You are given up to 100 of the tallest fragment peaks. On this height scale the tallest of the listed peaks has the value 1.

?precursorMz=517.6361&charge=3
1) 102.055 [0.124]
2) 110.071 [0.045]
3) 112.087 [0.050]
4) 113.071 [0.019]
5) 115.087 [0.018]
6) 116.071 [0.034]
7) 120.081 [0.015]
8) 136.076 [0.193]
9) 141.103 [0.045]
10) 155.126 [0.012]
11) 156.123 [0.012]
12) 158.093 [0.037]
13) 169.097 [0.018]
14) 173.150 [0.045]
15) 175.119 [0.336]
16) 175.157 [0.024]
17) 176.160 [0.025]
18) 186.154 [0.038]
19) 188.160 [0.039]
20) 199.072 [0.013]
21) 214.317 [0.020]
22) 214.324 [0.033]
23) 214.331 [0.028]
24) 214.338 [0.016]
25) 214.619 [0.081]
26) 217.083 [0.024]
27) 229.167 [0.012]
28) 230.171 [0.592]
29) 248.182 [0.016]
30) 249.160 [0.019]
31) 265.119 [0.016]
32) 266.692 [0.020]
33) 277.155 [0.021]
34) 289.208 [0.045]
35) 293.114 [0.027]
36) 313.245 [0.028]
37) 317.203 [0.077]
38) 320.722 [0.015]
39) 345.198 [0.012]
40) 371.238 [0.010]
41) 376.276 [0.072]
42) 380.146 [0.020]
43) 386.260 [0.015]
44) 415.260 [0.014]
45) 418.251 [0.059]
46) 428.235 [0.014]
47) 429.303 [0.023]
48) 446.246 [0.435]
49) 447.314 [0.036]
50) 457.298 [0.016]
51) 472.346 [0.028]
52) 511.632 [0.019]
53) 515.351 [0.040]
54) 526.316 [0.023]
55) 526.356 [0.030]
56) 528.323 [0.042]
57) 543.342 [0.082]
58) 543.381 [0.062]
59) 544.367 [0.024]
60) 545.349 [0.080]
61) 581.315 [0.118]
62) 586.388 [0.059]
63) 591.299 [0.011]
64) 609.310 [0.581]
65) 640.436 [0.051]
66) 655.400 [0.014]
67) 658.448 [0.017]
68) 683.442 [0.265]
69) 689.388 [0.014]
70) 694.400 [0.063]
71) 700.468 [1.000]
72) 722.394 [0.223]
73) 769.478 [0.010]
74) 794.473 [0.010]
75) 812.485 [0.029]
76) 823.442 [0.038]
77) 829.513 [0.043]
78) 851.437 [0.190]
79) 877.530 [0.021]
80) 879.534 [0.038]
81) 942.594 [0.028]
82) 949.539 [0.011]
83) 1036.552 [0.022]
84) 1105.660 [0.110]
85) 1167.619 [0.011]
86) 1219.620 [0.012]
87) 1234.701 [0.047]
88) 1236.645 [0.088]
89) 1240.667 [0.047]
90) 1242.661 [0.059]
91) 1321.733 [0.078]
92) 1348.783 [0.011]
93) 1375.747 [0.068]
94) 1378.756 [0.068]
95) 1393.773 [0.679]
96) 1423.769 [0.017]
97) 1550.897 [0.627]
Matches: {"[TMT6plex]-SEYIEPAK[TMT6plex]R": "almost certain"}
Modified residues: a TMT 6/10/11-plex tag on the N-terminus and a TMT 6/10/11-plex tag on K8 | Elemental formula: C64[13C]8H117N15[15N]2O20 | Mass error: -0.3 ppm | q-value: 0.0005 | Protein: Protein virilizer homolog (VIRMA, Q69YN4) | Location: 1606-1614 | Precursor neutral mass: 1549.886 Da
Assigned peaks: 175.12 y1 | 266.69 y2++ | 700.47 y4 | 829.51 y5 | 415.26 y5++ | 942.59 y6 | 1105.66 y7 | 1234.70 y8 | 317.20 b1 | 446.25 b2 | 609.31 b3 | 722.39 b4 | 851.44 b5 | 158.09 y1-NH3 | 515.35 y2-NH3 | 586.39 y3-NH3 | 683.44 y4-NH3 | 812.49 y5-NH3 | 428.24 b2-H2O | 591.30 b3-H2O | 289.21 a1 | 418.25 a2 | 581.32 a3 | 694.40 a4 | 823.44 a5 | 511.63 prec-H2O+++ | 1550.90 prec | 141.10 int PA-CO | 169.10 int PA | 249.16 int YI-CO | 265.12 int EY-CO | 277.16 int YI | 293.11 int EY | 429.30 int AK[TMT6plex] | 526.36 int PAK[TMT6plex] | 655.40 int EPAK[TMT6plex] | 102.06 Imm-E | 112.09 Imm-R-NH3 | 136.08 Imm-Y | 230.17 intact tag

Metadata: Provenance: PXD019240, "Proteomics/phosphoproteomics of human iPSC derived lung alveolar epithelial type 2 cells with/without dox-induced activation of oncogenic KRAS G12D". organism=Homo sapiens. Experimental condition: strain: iPSC line with NKX2-1 GFP and SFTPC tdTomato reporters; material: iPSC-derived alveolar epithelial type 2 cells; genotype: doxycycline-inducible KRAS G12D in AAVS1; extract: whole proteome; tmt mix: doxycycline vs vehicle. Enzyme used for proteolysis: trypsin. Data acquired on Q Exactive HF-X. The software merged each recognised isotope cluster into one peak at charge 1.